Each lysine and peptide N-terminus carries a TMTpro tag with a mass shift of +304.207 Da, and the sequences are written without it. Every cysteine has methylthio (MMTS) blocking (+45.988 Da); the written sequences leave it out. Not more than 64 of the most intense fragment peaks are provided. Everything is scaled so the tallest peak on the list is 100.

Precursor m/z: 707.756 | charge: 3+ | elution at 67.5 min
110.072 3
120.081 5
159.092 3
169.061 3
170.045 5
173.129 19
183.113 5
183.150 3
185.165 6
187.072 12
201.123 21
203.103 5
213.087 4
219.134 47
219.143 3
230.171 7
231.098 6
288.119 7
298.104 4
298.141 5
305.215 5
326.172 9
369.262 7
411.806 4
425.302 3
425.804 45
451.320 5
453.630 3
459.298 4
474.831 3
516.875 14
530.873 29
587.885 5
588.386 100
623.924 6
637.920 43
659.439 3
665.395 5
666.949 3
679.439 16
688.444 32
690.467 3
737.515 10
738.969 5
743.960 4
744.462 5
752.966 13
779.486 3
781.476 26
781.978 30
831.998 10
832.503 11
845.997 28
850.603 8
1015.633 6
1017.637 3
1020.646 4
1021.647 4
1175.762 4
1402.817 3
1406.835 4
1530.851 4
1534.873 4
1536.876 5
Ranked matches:
1. KLPIDVTEGEVISL (99%)
Modified residues: only the fixed ones
Molecular formula: C84[13C]14H167N17[15N]4O29
Calculated mass: 2120.2590 Da
Matched intensity: 73%
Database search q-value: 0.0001
From protein: Polypyrimidine tract-binding protein 1 (PTBP1, P26599)
Species: Homo sapiens
Measured neutral mass: 2120.246 Da
Residues the ladder does not order: P3-I4, V11-I12, S13-L14
Peak identities:
169.061: int. EG-H2O
187.072: int. EG
201.123: y2-H2O
203.103: int. TE-CO
213.087: int. TE-H2O
219.134: y2
231.098: int. TE
288.119: int. TEG
305.215: whole tag
326.172: int. PID
369.262: b1²⁺
425.804: b2²⁺
530.873: b4²⁺
588.386: b5²⁺
637.920: b6²⁺
679.439: b7-H2O²⁺
688.444: b7²⁺
737.515: b1
743.960: b8-H2O²⁺
744.462: b8-H2O²⁺+i
752.966: b8²⁺
781.476: b9²⁺
781.978: b9²⁺+i
845.997: b10²⁺
850.603: b2
1175.762: b5

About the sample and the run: Organism of origin: Homo sapiens. Sample conditions: strain: LNCaP; material: nuclear lysate. For digestion, trypsin was used. Tandem mass spectra were obtained on Orbitrap Exploris 480 by means of HCD fragmentation.